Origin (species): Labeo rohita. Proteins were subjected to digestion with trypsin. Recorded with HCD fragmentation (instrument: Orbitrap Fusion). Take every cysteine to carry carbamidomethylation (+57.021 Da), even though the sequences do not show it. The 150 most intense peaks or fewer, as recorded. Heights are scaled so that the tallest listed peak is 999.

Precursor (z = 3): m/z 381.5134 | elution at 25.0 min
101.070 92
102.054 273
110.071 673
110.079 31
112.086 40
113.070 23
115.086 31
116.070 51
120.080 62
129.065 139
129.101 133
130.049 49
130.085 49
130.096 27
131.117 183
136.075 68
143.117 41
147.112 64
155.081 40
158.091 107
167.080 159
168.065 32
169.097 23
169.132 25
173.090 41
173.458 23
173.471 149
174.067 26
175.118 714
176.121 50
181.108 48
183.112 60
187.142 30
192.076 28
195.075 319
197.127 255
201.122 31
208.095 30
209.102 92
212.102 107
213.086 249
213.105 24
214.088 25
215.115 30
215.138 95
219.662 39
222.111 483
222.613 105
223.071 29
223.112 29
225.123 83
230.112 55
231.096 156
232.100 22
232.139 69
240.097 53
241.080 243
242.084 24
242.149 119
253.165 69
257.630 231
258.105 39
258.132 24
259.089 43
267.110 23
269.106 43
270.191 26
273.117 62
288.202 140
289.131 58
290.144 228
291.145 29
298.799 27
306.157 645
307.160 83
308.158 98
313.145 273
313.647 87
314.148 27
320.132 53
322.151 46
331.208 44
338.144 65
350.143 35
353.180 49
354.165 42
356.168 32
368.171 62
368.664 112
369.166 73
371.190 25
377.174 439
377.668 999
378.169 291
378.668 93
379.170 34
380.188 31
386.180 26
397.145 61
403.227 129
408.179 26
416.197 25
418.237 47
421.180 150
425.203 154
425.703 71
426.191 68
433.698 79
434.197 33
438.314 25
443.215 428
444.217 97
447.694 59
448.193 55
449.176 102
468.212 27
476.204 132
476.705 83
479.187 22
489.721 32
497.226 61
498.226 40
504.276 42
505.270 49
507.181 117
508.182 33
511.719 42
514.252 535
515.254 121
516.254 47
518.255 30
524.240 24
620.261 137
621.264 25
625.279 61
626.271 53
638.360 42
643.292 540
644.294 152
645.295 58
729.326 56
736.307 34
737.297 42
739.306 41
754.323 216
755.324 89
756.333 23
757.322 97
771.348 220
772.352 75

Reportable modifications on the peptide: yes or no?
Modifications to report: none.

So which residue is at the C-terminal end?
Arginine, i.e. R.

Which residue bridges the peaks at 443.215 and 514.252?
Measured gap 71.037 versus residue mass 71.037: a match to alanine (A).

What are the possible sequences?
EELQEAHMR - near certain, 99%

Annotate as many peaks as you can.
* 101.070 = Q immonium
* 102.054 = a1+
* 110.071 = H immonium
* 112.086 = R-NH3 immonium
* 158.091 = y1-NH3+
* 175.118 = y1+
* 176.121 = y1+ isotope
* 181.108 = AH-CO internal
* 209.102 = AH internal
* 222.111 = y3++
* 222.613 = y3++ isotope
* 223.112 = y3++ 2nd isotope
* 230.112 = QE-CO internal
* 231.096 = a2+
* 232.100 = a2+ isotope
* 240.097 = QE-H2O internal
* 241.080 = b2-H2O+
* 242.084 = b2-H2O+ isotope
* 242.149 = LQ internal
* 257.630 = y4++
* 258.105 = QE internal
* 258.132 = y4++ isotope
* 259.089 = b2+
* 269.106 = HM internal
* 289.131 = y2-NH3+
* 306.157 = y2+
* 307.160 = y2+ isotope
* 313.145 = y5-H2O++
* 313.647 = y5-H2O++ isotope
* 314.148 = y5-H2O++ 2nd isotope
* 320.132 = EAH-H2O internal
* 322.151 = y5++
* 338.144 = EAH internal
* 353.180 = ELQ-H2O internal
* 354.165 = b3-H2O+
* 371.190 = ELQ internal
* 377.174 = y6-H2O++
* 377.668 = y6-NH3++
* 378.169 = y6-NH3++ isotope
* 378.668 = y6-NH3++ 2nd isotope
* 379.170 = y6-NH3++ 3rd isotope
* 386.180 = y6++
* 425.203 = y3-H2O+
* 426.191 = y3-NH3+
* 443.215 = y3+
* 444.217 = y3+ isotope
* 497.226 = y4-NH3+
* 498.226 = y4-NH3+ isotope
* 514.252 = y4+
* 515.254 = y4+ isotope
* 516.254 = y4+ 2nd isotope
* 625.279 = y5-H2O+
* 626.271 = y5-NH3+
* 643.292 = y5+
* 644.294 = y5+ isotope
* 645.295 = y5+ 2nd isotope
* 754.323 = y6-NH3+
* 755.324 = y6-NH3+ isotope
* 756.333 = y6-NH3+ 2nd isotope
* 771.348 = y6+
* 772.352 = y6+ isotope

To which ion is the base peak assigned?
The peak at m/z 377.668 comes from y6-NH3++, that is, the last 6 residues (QEAHMR), charge 2+ after loss of ammonia.

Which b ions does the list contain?
b2.

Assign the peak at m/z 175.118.
Ion: y1+. m/z: 175.118. Corresponds to the last residue (R), charge 1+.